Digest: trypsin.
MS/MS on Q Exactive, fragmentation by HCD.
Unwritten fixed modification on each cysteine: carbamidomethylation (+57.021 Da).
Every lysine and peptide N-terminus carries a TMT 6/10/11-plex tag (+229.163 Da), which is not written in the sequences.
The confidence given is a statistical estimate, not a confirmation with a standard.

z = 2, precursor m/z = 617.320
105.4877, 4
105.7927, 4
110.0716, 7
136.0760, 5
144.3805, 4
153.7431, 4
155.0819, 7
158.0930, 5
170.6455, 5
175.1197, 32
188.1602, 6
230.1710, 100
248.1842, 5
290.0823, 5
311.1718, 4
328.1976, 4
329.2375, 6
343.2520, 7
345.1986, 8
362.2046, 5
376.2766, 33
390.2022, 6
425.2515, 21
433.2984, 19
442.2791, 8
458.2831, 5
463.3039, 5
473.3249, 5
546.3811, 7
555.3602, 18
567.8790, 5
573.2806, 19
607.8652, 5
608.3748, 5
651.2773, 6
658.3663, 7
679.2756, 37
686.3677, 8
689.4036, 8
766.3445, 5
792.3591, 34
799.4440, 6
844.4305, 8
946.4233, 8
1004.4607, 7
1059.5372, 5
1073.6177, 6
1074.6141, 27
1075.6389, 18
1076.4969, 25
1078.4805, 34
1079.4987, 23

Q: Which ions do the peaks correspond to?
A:
175.1197 → y1
442.2791 → y4
555.3602 → y5
844.4305 → y7
390.2022 → b1
679.2756 → b3
792.3591 → b4
946.4233 → b6
158.0930 → y1-17
328.1976 → y3-17
425.2515 → y4-17
362.2046 → a1
651.2773 → a3
230.1710 → whole tag

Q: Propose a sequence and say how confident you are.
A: {"CCELPGLR": "95%"}

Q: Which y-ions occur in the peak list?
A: y1, y4, y5 and y7.